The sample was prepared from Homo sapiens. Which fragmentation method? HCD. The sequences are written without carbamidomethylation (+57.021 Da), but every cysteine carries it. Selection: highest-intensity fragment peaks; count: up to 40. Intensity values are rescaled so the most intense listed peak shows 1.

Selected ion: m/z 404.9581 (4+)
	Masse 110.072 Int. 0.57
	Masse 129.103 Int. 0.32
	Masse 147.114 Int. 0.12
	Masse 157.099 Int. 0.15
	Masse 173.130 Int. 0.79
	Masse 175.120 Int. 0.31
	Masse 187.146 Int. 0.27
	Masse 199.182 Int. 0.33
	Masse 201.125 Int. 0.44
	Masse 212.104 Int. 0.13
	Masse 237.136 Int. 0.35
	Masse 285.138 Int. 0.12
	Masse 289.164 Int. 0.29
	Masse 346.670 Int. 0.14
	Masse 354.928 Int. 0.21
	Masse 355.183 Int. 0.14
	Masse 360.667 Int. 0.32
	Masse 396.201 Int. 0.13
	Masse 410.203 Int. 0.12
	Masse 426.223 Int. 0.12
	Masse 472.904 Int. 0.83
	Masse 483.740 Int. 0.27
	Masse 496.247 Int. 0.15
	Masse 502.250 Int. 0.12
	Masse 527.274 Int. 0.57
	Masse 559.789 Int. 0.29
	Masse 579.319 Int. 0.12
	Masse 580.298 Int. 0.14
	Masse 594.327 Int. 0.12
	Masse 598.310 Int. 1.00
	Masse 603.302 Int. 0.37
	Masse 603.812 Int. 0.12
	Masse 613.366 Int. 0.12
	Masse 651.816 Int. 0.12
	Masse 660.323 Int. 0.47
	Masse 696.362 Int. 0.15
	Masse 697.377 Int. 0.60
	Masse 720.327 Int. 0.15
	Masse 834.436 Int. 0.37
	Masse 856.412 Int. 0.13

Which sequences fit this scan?
ISPNSHFHVATHNR (confidence 99%)

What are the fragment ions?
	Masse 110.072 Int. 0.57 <imm. H>
	Masse 129.103 Int. 0.32 <?>
	Masse 147.114 Int. 0.12 <?>
	Masse 157.099 Int. 0.15 <?>
	Masse 173.130 Int. 0.79 <a2+>
	Masse 175.120 Int. 0.31 <y1+>
	Masse 187.146 Int. 0.27 <?>
	Masse 199.182 Int. 0.33 <?>
	Masse 201.125 Int. 0.44 <b2+>
	Masse 212.104 Int. 0.13 <internal PN>
	Masse 237.136 Int. 0.35 <internal HV>
	Masse 285.138 Int. 0.12 <internal HF>
	Masse 289.164 Int. 0.29 <y2+>
	Masse 346.670 Int. 0.14 <?>
	Masse 354.928 Int. 0.21 <y12++++>
	Masse 355.183 Int. 0.14 <?>
	Masse 360.667 Int. 0.32 <?>
	Masse 396.201 Int. 0.13 <?>
	Masse 410.203 Int. 0.12 <?>
	Masse 426.223 Int. 0.12 <y3+>
	Masse 472.904 Int. 0.83 <y12+++>
	Masse 483.740 Int. 0.27 <?>
	Masse 496.247 Int. 0.15 <?>
	Masse 502.250 Int. 0.12 <?>
	Masse 527.274 Int. 0.57 <y4+>
	Masse 559.789 Int. 0.29 <y9++>
	Masse 579.319 Int. 0.12 <?>
	Masse 580.298 Int. 0.14 <y5-H2O+>
	Masse 594.327 Int. 0.12 <?>
	Masse 598.310 Int. 1.00 <y5+>
	Masse 603.302 Int. 0.37 <y10++>
	Masse 603.812 Int. 0.12 <?>
	Masse 613.366 Int. 0.12 <?>
	Masse 651.816 Int. 0.12 <y11-NH3++>
	Masse 660.323 Int. 0.47 <y11++>
	Masse 696.362 Int. 0.15 <?>
	Masse 697.377 Int. 0.60 <y6+>
	Masse 720.327 Int. 0.15 <internal PNSHFH>
	Masse 834.436 Int. 0.37 <y7+>
	Masse 856.412 Int. 0.13 <?>